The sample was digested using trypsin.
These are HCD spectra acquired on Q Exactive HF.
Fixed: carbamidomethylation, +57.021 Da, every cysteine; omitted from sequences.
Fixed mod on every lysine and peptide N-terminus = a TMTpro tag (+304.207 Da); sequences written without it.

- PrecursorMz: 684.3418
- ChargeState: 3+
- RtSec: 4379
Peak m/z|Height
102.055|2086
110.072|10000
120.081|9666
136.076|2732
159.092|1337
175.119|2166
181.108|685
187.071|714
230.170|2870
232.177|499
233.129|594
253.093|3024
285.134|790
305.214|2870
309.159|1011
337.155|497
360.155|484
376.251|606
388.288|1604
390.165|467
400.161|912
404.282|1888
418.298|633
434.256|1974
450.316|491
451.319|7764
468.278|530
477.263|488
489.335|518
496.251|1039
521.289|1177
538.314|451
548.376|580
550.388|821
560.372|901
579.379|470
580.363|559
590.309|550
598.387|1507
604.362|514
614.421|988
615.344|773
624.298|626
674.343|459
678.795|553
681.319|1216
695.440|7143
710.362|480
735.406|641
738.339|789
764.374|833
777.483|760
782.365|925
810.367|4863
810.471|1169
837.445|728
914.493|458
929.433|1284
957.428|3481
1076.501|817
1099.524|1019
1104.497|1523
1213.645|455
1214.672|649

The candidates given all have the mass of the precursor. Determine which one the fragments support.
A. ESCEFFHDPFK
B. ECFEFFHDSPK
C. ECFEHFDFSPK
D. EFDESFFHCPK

Chosen: A (ESCEFFHDPFK).

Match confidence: near certain
Identified fragments: 102.055 -> immonium E, 110.072 -> immonium H, 120.081 -> immonium F, 253.093 -> internal HD, 285.134 -> internal FH, 305.214 -> whole tag, 360.155 -> internal DPF, 400.161 -> internal FHD, 434.256 -> b1, 451.319 -> y1, 521.289 -> b2, 598.387 -> y2, 678.795 -> b8²⁺, 681.319 -> b3, 695.440 -> y3, 782.365 -> a4, 810.367 -> b4, 810.471 -> y4, 929.433 -> a5, 957.428 -> b5, 1076.501 -> a6, 1104.497 -> b6